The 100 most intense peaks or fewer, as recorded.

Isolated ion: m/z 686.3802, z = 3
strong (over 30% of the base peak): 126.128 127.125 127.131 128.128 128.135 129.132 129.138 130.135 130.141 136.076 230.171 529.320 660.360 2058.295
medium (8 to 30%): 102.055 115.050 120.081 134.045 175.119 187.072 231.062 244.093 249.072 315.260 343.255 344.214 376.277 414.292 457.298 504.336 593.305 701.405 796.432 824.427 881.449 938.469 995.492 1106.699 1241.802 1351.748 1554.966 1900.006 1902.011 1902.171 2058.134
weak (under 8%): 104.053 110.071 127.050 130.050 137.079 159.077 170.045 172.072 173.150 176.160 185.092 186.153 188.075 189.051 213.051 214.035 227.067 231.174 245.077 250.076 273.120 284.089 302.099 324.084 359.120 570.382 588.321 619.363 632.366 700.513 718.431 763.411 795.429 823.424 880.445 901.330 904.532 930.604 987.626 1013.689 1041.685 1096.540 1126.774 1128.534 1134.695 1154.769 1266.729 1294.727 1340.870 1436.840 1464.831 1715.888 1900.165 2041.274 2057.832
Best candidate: (+229.16)-LK(+229.16)TEGFC(+57.02)GLPSFSR
Estimated confidence: 0.90
PTMs: a TMT 6/10/11-plex tag on the N-terminus, a TMT 6/10/11-plex tag on K2 and carbamidomethylation on C7
Theoretical neutral mass: 2056.1181 Da
Backbone bonds with an ion: 9 of 13
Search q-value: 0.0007
Source protein: Alpha-ketoglutarate-dependent dioxygenase alkB homolog 4 (ALKBH4, Q9NXW9)
Organism: Homo sapiens
Neutral mass: 2056.119 Da
What each peak is:
- y1, 175.12
- y5, 593.31
- y7, 763.41
- b1, 343.26
- b2, 700.51
- b4, 930.60
- b5, 987.63
- b6, 1134.70
- b7, 1294.73
- b8, 1351.75
- b9, 1464.83
- a1, 315.26
- a6, 1106.70
- a7, 1266.73
- a9, 1436.84
- E immonium, 102.06
- F immonium, 120.08
- whole tag, 230.17
- reporter ion, 126.13
- reporter ion, 127.13
- reporter ion, 127.13
- reporter ion, 128.13
- reporter ion, 128.14
- reporter ion, 129.13
- reporter ion, 129.14
- reporter ion, 130.14
- reporter ion, 130.14
- whole tag isotope, 231.17

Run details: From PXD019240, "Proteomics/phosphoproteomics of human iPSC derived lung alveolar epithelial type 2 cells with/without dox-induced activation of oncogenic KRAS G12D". The sample derives from Homo sapiens. Sample details: strain: iPSC line with NKX2-1 GFP and SFTPC tdTomato reporters; material: iPSC-derived alveolar epithelial type 2 cells; genotype: doxycycline-inducible KRAS G12D in AAVS1; extract: whole proteome; tmt mix: doxycycline vs vehicle. Peptides were generated by digestion with trypsin. Which instrument? Q Exactive HF-X. Note that fragments of known charge are reported as if singly charged.